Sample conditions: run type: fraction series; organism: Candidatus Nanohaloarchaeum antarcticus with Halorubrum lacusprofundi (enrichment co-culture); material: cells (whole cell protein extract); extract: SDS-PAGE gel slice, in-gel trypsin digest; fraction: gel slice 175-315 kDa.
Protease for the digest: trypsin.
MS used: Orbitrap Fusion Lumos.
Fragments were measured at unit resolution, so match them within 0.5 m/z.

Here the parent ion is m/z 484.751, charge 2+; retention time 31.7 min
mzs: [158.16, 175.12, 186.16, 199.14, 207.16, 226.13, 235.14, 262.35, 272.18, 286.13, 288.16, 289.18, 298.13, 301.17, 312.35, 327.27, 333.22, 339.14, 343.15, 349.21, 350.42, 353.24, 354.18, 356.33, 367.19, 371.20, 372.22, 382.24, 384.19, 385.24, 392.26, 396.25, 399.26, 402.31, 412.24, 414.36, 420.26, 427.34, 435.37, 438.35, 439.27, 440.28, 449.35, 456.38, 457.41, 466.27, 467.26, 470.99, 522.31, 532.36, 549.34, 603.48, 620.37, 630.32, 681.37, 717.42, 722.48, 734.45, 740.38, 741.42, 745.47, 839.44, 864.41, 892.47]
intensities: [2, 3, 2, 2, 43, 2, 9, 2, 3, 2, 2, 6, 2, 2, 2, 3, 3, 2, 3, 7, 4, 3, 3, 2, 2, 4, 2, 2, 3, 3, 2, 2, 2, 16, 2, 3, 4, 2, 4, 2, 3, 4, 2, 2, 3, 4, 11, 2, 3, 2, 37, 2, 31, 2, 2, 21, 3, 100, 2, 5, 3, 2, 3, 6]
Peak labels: [(175.12, "y1"), (289.18, "y2"), (402.31, "y3"), (549.34, "y4"), (620.37, "y5"), (734.45, "y6"), (235.14, "b2"), (349.21, "b3"), (420.26, "b4"), (272.18, "y2-NH3"), (385.24, "y3-NH3"), (532.36, "y4-NH3"), (717.42, "y6-NH3"), (864.41, "y7-NH3"), (207.16, "a2"), (392.26, "a4")]
Best match: SFNAFLNR
Certainty: 99%
Modified residues: none
Chemical formula: C44H65N13O12
Backbone bonds with an ion: 6 of 7
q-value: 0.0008